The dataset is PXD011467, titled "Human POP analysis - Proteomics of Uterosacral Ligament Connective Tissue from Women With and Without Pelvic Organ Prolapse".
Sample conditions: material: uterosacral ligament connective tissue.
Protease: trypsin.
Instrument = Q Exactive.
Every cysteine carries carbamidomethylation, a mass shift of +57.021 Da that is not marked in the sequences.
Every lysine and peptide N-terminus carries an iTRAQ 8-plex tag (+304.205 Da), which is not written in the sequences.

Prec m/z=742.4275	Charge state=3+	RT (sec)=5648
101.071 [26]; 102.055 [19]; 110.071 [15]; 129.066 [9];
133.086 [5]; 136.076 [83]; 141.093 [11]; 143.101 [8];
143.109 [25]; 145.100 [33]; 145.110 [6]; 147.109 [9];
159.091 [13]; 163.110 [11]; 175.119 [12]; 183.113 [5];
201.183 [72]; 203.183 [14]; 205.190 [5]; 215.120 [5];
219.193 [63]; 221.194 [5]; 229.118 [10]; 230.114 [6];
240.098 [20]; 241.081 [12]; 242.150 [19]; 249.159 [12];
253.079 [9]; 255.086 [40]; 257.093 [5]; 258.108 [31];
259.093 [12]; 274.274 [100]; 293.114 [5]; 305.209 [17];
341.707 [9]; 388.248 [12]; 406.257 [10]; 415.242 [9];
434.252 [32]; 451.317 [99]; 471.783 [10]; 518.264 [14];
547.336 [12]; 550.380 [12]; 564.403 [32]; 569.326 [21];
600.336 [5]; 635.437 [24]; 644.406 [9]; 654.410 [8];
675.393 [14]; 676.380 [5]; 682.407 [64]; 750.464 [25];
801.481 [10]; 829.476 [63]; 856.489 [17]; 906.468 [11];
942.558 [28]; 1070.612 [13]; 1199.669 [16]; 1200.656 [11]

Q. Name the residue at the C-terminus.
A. Lysine, i.e. K.

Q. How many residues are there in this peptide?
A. Residue count: 13.

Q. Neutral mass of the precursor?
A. 2224.261 Da; that is (m/z − 1.00728) times 3.

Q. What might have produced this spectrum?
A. TYLFLQEYLDAIK
Match confidence: firm

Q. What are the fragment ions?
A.
y1 451.317
y2 564.403
y3 635.437
y4 750.464
b1 406.257
b2 569.326
b3 682.407
b4 829.476
b5 942.558
b6 1070.612
b7 1199.669
a3 654.410
a4 801.481
internal FLQE 518.264
Q immonium 101.071
E immonium 102.055
Y immonium 136.076
whole tag 305.209

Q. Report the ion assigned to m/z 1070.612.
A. m/z 1070.612: b6, the first 6 residues (TYLFLQ), charge 1+.

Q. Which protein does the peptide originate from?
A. Serpin B3 (SERPINB3, P29508), residues 112 to 124.

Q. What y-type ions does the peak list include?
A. y1, y2, y3 and y4.

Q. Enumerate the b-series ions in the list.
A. b1, b2, b3, b4, b5, b6 and b7.